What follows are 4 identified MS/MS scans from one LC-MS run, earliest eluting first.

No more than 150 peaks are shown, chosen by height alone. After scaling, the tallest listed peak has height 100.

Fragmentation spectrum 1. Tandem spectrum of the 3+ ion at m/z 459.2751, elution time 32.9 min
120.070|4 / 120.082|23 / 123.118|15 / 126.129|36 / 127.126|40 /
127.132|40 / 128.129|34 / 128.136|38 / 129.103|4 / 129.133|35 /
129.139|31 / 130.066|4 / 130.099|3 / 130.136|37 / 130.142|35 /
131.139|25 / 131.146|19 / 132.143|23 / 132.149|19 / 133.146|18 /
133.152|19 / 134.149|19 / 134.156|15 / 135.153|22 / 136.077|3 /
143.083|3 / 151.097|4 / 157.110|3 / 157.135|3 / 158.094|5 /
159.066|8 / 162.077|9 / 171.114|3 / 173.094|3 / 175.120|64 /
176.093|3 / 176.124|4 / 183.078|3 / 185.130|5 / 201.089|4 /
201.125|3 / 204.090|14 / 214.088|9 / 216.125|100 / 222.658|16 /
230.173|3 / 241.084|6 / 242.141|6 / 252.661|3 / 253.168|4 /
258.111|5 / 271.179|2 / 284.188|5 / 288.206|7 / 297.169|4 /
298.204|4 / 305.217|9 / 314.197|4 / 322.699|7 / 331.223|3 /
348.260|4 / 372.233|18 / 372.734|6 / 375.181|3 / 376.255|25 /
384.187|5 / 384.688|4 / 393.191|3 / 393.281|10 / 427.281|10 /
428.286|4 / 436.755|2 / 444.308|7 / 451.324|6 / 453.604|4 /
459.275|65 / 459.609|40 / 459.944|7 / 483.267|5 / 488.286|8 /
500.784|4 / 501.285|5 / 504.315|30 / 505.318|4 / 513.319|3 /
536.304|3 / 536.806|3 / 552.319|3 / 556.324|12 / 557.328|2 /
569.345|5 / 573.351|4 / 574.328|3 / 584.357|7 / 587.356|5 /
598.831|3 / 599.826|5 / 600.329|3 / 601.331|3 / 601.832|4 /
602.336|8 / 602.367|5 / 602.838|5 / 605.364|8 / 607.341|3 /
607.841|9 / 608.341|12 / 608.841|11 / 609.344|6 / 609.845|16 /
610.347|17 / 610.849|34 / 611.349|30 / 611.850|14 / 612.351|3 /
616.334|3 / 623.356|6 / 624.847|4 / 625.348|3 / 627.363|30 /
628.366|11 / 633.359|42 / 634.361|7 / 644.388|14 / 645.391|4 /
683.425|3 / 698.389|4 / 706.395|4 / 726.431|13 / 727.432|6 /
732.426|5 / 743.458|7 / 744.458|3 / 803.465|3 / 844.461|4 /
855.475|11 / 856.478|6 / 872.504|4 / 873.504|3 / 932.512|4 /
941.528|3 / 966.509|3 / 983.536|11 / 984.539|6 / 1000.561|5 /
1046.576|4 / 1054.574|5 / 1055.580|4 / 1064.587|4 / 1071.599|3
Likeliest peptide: (+304.21)-AQEVAELRR
Probability: 99%
Intensity explained: 65%; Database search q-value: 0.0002; Measured neutral mass: 1374.803 Da; Order not shown by the fragments: none
Fragment assignments:
mz,ion
175.120,y1
331.223,y2
444.308,y3
222.658,y3²⁺
573.351,y4
644.388,y5
322.699,y5²⁺
743.458,y6
372.233,y6²⁺
872.504,y7
436.755,y7²⁺
1000.561,y8
500.784,y8²⁺
376.255,b1
504.315,b2
633.359,b3
732.426,b4
803.465,b5
932.512,b6
157.110,y1-H2O
158.094,y1-NH3
314.197,y2-NH3
427.281,y3-NH3
556.324,y4-NH3
627.363,y5-NH3
726.431,y6-NH3
855.475,y7-NH3
983.536,y8-NH3
616.334,b3-NH3
348.260,a1
605.364,a3
453.604,precursor-NH3³⁺
459.275,precursor³⁺
171.114,internal-VA
173.094,internal-AE-CO
183.078,internal-AE-H2O
201.089,internal-AE
258.111,internal-QE
305.217,tag ion
126.129,tag reporter
127.126,tag reporter
127.132,tag reporter
128.129,tag reporter
128.136,tag reporter
129.133,tag reporter
129.139,tag reporter
130.136,tag reporter
130.142,tag reporter
131.139,tag reporter
131.146,tag reporter
132.143,tag reporter
132.149,tag reporter
133.146,tag reporter
133.152,tag reporter
134.149,tag reporter
134.156,tag reporter
135.153,tag reporter
176.124,y1 iso1
372.734,y6²⁺ iso1
428.286,y3-NH3 iso1
459.609,precursor³⁺ iso1
459.944,precursor³⁺ iso2
505.318,b2 iso1
557.328,y4-NH3 iso1
628.366,y5-NH3 iso1
634.361,b3 iso1
645.391,y5 iso1
727.432,y6-NH3 iso1
744.458,y6 iso1
856.478,y7-NH3 iso1
873.504,y7 iso1
984.539,y8-NH3 iso1

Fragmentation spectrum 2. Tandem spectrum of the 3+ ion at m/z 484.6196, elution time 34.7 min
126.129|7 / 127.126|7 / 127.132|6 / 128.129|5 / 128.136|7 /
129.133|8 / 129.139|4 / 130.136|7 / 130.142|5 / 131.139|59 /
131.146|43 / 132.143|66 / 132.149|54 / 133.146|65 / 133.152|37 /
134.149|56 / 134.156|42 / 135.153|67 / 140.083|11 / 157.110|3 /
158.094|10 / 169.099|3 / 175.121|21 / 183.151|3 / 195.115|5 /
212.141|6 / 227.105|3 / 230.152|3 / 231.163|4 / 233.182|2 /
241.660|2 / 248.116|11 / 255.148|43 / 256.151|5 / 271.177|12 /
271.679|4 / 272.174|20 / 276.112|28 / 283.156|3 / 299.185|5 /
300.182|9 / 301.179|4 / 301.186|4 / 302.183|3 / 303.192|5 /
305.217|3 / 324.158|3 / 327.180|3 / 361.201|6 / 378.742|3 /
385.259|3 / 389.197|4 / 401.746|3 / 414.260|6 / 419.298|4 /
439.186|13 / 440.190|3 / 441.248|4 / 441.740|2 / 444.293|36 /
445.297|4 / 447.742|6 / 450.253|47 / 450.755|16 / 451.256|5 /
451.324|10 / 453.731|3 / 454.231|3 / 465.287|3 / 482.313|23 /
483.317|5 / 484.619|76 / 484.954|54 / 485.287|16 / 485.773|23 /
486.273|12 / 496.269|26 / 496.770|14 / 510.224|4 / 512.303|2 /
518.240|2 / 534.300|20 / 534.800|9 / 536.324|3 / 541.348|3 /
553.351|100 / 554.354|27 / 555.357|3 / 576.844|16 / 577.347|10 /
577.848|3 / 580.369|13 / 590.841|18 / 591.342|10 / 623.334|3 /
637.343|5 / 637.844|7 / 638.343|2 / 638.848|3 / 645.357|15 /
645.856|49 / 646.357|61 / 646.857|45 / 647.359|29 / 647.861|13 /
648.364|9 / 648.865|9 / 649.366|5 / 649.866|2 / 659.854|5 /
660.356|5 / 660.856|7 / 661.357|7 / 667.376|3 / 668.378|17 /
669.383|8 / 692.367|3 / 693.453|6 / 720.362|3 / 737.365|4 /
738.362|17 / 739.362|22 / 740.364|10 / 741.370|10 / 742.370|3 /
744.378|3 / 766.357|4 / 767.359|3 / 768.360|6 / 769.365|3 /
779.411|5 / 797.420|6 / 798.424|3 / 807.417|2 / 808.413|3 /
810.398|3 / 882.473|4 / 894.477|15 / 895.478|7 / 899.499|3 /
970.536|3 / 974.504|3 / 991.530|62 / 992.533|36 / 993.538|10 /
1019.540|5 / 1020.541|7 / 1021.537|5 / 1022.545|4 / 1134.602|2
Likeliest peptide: (+304.21)-RPPEDAPLPR
Probability: 99%
Intensity explained: 67%; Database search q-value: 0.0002; Measured neutral mass: 1450.837 Da; Order not shown by the fragments: none
Fragment assignments:
mz,ion
175.121,y1
272.174,y2
385.259,y3
482.313,y4
241.660,y4²⁺
553.351,y5
668.378,y6
797.420,y7
894.477,y8
447.742,y8²⁺
991.530,y9
496.269,y9²⁺
231.163,b1²⁺
899.499,b5
450.253,b5²⁺
970.536,b6
534.300,b7²⁺
590.841,b8²⁺
157.110,y1-H2O
158.094,y1-NH3
255.148,y2-NH3
465.287,y4-NH3
536.324,y5-NH3
779.411,y7-H2O
974.504,y9-NH3
541.348,b2-NH3
271.177,b2-NH3²⁺
882.473,b5-NH3
441.248,b5-H2O²⁺
441.740,b5-NH3²⁺
484.619,precursor³⁺
169.099,internal-AP
195.115,internal-PP
227.105,internal-PE
324.158,internal-PPE
439.186,internal-PPED
510.224,internal-PPEDA
305.217,tag ion
126.129,tag reporter
127.126,tag reporter
127.132,tag reporter
128.129,tag reporter
128.136,tag reporter
129.133,tag reporter
129.139,tag reporter
130.136,tag reporter
130.142,tag reporter
131.139,tag reporter
131.146,tag reporter
132.143,tag reporter
132.149,tag reporter
133.146,tag reporter
133.152,tag reporter
134.149,tag reporter
134.156,tag reporter
135.153,tag reporter
256.151,y2-NH3 iso1
271.679,b2-NH3²⁺ iso1
440.190,internal-PPED iso1
450.755,b5²⁺ iso1
451.256,b5²⁺ iso2
483.317,y4 iso1
484.954,precursor³⁺ iso1
485.287,precursor³⁺ iso2
496.770,y9²⁺ iso1
534.800,b7²⁺ iso1
554.354,y5 iso1
555.357,y5 iso2
591.342,b8²⁺ iso1
669.383,y6 iso1
798.424,y7 iso1
895.478,y8 iso1
992.533,y9 iso1
993.538,y9 iso2

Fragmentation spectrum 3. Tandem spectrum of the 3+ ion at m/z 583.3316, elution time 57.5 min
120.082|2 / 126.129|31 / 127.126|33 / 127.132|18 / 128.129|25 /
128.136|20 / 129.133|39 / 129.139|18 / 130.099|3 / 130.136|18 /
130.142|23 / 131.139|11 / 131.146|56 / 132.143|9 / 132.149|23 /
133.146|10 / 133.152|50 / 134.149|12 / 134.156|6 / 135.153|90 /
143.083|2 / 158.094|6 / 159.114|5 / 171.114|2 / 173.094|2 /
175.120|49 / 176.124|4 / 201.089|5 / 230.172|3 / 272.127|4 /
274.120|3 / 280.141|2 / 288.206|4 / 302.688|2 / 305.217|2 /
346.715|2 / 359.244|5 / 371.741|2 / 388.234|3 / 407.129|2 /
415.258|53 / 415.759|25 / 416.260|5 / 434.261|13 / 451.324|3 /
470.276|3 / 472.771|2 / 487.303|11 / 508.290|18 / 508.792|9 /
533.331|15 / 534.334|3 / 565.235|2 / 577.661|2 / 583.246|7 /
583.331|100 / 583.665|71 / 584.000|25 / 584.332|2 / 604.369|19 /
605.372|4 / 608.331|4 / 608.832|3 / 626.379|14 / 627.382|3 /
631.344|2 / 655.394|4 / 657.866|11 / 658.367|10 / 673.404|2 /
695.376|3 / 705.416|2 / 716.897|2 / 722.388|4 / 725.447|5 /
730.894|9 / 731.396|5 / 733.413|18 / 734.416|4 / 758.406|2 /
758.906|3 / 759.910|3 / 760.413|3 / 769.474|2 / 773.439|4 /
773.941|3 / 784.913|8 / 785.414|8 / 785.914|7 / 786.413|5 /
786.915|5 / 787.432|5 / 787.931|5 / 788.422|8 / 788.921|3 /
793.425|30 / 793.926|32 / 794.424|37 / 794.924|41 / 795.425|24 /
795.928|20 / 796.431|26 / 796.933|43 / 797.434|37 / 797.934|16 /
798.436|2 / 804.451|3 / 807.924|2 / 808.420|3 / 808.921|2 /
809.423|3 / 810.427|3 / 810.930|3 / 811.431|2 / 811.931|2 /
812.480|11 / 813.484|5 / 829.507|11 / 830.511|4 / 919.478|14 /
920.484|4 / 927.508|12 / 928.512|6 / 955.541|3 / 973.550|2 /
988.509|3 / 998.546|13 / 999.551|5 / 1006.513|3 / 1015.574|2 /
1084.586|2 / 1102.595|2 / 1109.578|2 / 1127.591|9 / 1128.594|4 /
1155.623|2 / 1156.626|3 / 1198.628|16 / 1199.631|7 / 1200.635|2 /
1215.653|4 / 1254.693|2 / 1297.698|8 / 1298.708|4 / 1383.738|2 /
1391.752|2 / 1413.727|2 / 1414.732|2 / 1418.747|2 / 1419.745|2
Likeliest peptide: (+304.21)-EVAEADSVRQALR
Probability: 99%
Intensity explained: 72%; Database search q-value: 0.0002; Measured neutral mass: 1746.973 Da; Order not shown by the fragments: V8-R9
Fragment assignments:
mz,ion
175.120,y1
288.206,y2
359.244,y3
487.303,y4
371.741,y6²⁺
829.507,y7
415.258,y7²⁺
472.771,y8²⁺
1015.574,y9
508.290,y9²⁺
1215.653,y11
608.331,y11²⁺
657.866,y12²⁺
434.261,b1
533.331,b2
604.369,b3
733.413,b4
804.451,b5
919.478,b6
1006.513,b7
631.344,b9²⁺
695.376,b10²⁺
730.894,b11²⁺
787.432,b12²⁺
158.094,y1-NH3
470.276,y4-NH3
626.379,y5-NH3
725.447,y6-NH3
812.480,y7-NH3
927.508,y8-NH3
998.546,y9-NH3
1127.591,y10-NH3
1198.628,y11-NH3
1297.698,y12-NH3
988.509,b7-H2O
705.416,a4
577.661,precursor-NH3³⁺
583.331,precursor³⁺
171.114,internal-VA
173.094,internal-AE-CO
201.089,internal-AE
272.127,internal-AEA
305.217,tag ion
126.129,tag reporter
127.126,tag reporter
127.132,tag reporter
128.129,tag reporter
128.136,tag reporter
129.133,tag reporter
129.139,tag reporter
130.136,tag reporter
130.142,tag reporter
131.139,tag reporter
131.146,tag reporter
132.143,tag reporter
132.149,tag reporter
133.146,tag reporter
133.152,tag reporter
134.149,tag reporter
134.156,tag reporter
135.153,tag reporter
176.124,y1 iso1
415.759,y7²⁺ iso1
416.260,y7²⁺ iso2
508.792,y9²⁺ iso1
534.334,b2 iso1
583.665,precursor³⁺ iso1
584.000,precursor³⁺ iso2
584.332,precursor³⁺ iso3
605.372,b3 iso1
608.832,y11²⁺ iso1
627.382,y5-NH3 iso1
658.367,y12²⁺ iso1
731.396,b11²⁺ iso1
734.416,b4 iso1
787.931,b12²⁺ iso1
813.484,y7-NH3 iso1
830.511,y7 iso1
920.484,b6 iso1
928.512,y8-NH3 iso1
999.551,y9-NH3 iso1
1128.594,y10-NH3 iso1
1199.631,y11-NH3 iso1
1200.635,y11-NH3 iso2
1298.708,y12-NH3 iso1

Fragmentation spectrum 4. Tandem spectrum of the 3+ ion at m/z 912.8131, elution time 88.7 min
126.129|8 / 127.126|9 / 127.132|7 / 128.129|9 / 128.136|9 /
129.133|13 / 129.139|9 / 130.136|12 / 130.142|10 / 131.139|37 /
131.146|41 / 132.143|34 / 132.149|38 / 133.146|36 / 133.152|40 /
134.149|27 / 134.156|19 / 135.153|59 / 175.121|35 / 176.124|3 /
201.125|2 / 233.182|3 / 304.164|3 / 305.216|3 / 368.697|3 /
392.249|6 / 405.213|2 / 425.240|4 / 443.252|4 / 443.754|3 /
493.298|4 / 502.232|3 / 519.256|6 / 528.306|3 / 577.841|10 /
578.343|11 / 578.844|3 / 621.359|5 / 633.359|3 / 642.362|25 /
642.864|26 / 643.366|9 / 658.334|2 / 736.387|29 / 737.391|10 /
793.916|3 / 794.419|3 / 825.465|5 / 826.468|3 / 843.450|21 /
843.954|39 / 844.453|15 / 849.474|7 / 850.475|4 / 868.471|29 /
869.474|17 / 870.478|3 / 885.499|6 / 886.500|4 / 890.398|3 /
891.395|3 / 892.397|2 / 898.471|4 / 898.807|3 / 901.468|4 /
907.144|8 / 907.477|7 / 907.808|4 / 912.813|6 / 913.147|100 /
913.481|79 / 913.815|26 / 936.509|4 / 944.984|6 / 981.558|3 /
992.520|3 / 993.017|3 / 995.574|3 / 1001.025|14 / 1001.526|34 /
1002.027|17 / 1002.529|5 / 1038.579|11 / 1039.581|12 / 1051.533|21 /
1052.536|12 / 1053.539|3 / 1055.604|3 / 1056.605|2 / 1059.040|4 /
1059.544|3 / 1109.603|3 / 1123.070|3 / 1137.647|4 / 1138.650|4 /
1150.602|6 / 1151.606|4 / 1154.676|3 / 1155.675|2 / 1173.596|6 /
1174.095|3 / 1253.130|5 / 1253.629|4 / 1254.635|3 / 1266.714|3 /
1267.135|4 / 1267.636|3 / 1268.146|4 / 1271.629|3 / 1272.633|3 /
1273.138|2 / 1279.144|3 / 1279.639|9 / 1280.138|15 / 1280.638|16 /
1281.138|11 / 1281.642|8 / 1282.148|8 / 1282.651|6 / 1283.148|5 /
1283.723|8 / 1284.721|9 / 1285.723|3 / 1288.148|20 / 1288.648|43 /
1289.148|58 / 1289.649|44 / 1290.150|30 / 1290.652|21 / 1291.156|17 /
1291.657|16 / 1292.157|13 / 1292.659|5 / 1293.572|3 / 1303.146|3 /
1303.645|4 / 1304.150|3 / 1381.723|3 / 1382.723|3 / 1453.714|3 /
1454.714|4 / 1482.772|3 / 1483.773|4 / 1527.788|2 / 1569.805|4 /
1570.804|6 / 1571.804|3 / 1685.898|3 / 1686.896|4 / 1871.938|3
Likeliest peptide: (+304.21)-STQDLSDVSTDEVGIPLRNTER
Probability: 99%
Intensity explained: 57%; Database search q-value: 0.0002; Measured neutral mass: 2735.417 Da; Order not shown by the fragments: S9-D11, G14-I15, P16-R18
Fragment assignments:
mz,ion
175.121,y1
304.164,y2
405.213,y3
519.256,y4
885.499,y7
443.252,y7²⁺
1055.604,y9
528.306,y9²⁺
1154.676,y10
577.841,y10²⁺
1283.723,y11
642.362,y11²⁺
793.916,y14²⁺
1685.898,y15
843.450,y15²⁺
1001.025,y18²⁺
392.249,b1
493.298,b2
621.359,b3
736.387,b4
849.474,b5
936.509,b6
1051.533,b7
1150.602,b8
1453.714,b11
502.232,y4-NH3
658.334,y5-NH3
868.471,y7-NH3
981.558,y8-NH3
1038.579,y9-NH3
1137.647,y10-NH3
633.359,y11-H2O²⁺
1381.723,y12-NH3
1482.772,y13-NH3
1569.805,y14-NH3
992.520,y18-NH3²⁺
907.144,precursor-NH3³⁺
912.813,precursor³⁺
201.125,internal-LS
305.216,tag ion
126.129,tag reporter
127.126,tag reporter
127.132,tag reporter
128.129,tag reporter
128.136,tag reporter
129.133,tag reporter
129.139,tag reporter
130.136,tag reporter
130.142,tag reporter
131.139,tag reporter
131.146,tag reporter
132.143,tag reporter
132.149,tag reporter
133.146,tag reporter
133.152,tag reporter
134.149,tag reporter
134.156,tag reporter
135.153,tag reporter
176.124,y1 iso1
443.754,y7²⁺ iso1
578.343,y10²⁺ iso1
578.844,y10²⁺ iso2
642.864,y11²⁺ iso1
643.366,y11²⁺ iso2
737.391,b4 iso1
794.419,y14²⁺ iso1
843.954,y15²⁺ iso1
844.453,y15²⁺ iso2
850.475,b5 iso1
869.474,y7-NH3 iso1
870.478,y7-NH3 iso2
886.500,y7 iso1
907.477,precursor-NH3³⁺ iso1
907.808,precursor-NH3³⁺ iso2
993.017,y18-NH3²⁺ iso1
1039.581,y9-NH3 iso1
1052.536,b7 iso1
1053.539,b7 iso2
1056.605,y9 iso1
1138.650,y10-NH3 iso1
1151.606,b8 iso1
1155.675,y10 iso1
1284.721,y11 iso1
1285.723,y11 iso2
1382.723,y12-NH3 iso1
1454.714,b11 iso1
1483.773,y13-NH3 iso1
1570.804,y14-NH3 iso1
1571.804,y14-NH3 iso2
1686.896,y15 iso1

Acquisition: Origin (species): Mus musculus. The study examines how protein solubility changes in mouse neocortex during aging, profiling the insoluble proteome (insolubilome) as a readout of proteostasis. Neocortex tissue fractions from mice of different ages were labelled with 18-plex TMT, pooled and fractionated, so every run contains all conditions. Neocortex tissue fractions run on short gels, in-gel trypsin digestion, TMT 18-plex labelling, pooling, basic pH reverse phase fractionation, nano C18 LC-MS/MS (90 min gradient) in data-dependent HCD mode on an Orbitrap. Sample conditions: run type: fraction series; material: neocortex; fraction: basic pH fraction 42. For digestion, trypsin was used. Instrument: Orbitrap Exploris 480; fragmentation: HCD.